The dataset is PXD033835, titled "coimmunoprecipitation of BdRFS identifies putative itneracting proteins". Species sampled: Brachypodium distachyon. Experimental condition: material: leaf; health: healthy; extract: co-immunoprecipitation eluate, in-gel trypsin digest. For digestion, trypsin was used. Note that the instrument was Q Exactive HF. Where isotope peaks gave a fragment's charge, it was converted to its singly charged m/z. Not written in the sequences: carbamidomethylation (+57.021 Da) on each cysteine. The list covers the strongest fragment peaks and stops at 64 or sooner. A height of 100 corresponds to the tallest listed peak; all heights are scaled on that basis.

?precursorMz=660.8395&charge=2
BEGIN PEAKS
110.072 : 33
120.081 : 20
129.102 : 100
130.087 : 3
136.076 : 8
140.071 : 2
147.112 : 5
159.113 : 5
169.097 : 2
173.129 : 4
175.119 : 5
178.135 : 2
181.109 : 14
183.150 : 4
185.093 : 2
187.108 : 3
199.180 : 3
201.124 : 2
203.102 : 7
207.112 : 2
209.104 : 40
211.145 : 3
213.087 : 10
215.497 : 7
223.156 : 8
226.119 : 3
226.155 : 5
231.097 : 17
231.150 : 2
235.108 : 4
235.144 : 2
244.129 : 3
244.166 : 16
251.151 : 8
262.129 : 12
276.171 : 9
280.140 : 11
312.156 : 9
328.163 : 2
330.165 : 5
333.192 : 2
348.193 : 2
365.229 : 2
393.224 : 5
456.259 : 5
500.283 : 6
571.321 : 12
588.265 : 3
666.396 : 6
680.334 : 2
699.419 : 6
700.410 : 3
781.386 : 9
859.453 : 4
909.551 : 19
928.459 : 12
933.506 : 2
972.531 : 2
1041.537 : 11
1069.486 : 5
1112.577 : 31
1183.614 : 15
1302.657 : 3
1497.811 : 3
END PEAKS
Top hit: HAALFTSTVMSR - almost certain
Elemental formula: C57H93N17O17S | Calculated monoisotopic mass: 1319.6656 Da | Matched intensity: 39% | Cleavages seen: 7 of 11 | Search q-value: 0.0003 | From protein: Thiamine thiazole synthase, chloroplastic (LOC100841709, I1GTU4) | Protein's organism: Brachypodium distachyon | Observed mass: 1319.664 Da | Residues the ladder does not order: S7-S11
Explained peaks: immonium H = 110.072, immonium F = 120.081, y1 = 175.119, a2 = 181.109, b2 = 209.104, b3-H2O = 262.129, b3 = 280.140, a4 = 365.229, b4 = 393.224, y6 = 680.334, y7 = 781.386, y8 = 928.459, y9 = 1041.537, y10 = 1112.577, y11 = 1183.614